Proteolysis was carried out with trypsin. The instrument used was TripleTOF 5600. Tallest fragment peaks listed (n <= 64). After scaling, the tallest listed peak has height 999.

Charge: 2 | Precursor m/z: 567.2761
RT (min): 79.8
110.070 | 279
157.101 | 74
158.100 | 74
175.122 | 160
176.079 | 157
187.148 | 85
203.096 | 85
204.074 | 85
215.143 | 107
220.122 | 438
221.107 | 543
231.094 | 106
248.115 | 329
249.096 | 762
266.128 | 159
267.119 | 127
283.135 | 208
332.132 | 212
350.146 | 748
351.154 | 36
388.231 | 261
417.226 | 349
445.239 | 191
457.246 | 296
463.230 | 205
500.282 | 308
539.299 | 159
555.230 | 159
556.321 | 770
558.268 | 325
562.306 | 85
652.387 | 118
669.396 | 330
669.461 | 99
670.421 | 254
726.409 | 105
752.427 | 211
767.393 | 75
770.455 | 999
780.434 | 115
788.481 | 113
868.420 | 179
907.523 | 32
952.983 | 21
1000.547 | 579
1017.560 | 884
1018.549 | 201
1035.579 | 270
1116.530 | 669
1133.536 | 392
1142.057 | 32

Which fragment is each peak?
110.07 -> imm H, 175.12 -> y1+, 215.14 -> int. TL, 248.12 -> b2-H2O+, 249.10 -> b2-NH3+, 266.13 -> b2+, 350.15 -> b3-NH3+, 388.23 -> y4+, 457.25 -> y5-H3PO4+, 463.23 -> b4-NH3+, 555.23 -> y5+, 556.32 -> y6-H3PO4+, 558.27 -> prec-H2O++, 562.31 -> b5-NH3+, 669.40 -> y7-H3PO4+, 767.39 -> y7+, 770.46 -> y8-H3PO4+, 868.42 -> y8+, 907.52 -> y9-H3PO4+

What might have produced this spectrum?
- QHTLVS[+79.9663]GGVR [very high]

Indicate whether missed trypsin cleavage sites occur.
No site was missed.

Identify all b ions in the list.
b2.

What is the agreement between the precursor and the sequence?
The calculated m/z equals 567.2768; accordingly, the error equals -1.2 ppm.

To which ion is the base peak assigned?
At m/z 770.455: y8-H3PO4+, corresponding to the last 8 residues (TLVSGGVR), charge 1+ after loss of phosphoric acid.